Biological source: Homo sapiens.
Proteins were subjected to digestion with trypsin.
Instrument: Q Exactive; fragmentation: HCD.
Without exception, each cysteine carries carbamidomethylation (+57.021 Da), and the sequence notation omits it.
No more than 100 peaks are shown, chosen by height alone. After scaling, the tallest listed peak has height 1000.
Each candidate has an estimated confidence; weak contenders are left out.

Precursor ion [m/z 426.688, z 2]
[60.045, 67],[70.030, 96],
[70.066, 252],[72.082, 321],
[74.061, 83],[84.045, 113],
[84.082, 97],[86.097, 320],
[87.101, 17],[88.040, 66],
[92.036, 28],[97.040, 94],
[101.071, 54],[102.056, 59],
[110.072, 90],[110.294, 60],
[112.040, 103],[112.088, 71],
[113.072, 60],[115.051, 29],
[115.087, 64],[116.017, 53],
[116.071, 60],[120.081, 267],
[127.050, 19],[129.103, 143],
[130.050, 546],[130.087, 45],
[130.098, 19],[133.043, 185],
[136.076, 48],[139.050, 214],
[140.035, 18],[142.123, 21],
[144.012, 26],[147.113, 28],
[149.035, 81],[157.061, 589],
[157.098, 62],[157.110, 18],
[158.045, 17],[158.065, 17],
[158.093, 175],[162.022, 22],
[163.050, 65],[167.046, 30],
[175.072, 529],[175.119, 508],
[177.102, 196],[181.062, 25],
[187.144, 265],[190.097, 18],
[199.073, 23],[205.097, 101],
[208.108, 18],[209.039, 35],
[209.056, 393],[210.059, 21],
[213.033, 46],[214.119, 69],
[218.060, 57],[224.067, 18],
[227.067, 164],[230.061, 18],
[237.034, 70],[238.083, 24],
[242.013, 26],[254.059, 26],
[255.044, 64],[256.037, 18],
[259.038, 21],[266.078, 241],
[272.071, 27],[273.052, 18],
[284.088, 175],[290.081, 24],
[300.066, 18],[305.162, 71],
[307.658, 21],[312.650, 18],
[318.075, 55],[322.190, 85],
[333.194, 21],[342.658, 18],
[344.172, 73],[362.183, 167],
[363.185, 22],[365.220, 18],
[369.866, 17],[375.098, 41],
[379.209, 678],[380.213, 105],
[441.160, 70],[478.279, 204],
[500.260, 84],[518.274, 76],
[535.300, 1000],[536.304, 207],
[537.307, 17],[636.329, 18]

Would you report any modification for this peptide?
Yes, the peptide bears acetylation on the N-terminus.

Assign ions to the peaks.
175.119: y1; 322.190: y2; 379.209: y3; 478.279: y4; 535.300: y5; 158.045: b1; 318.075: b2; 375.098: b3; 157.110: y1-H2O; 158.093: y1-NH3; 305.162: y2-NH3; 362.183: y3-NH3; 518.274: y5-NH3; 300.066: b2-H2O; 130.050: a1; 290.081: a2; 214.119: GVG internal; 72.082: immonium V; 88.040: immonium D; 112.088: immonium R-NH3; 120.081: immonium F; 133.043: immonium C(cam); 363.185: y3-NH3 13C; 380.213: y3 13C; 536.304: y5 13C; 537.307: y5 13C2

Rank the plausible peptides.
(ac)-DCGVGFR
Chance of being right: 90%

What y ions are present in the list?
y1, y2, y3, y4 and y5.

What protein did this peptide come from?
Midkine (MDK, P21741), residues 51 to 57.

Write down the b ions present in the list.
b1, b2 and b3.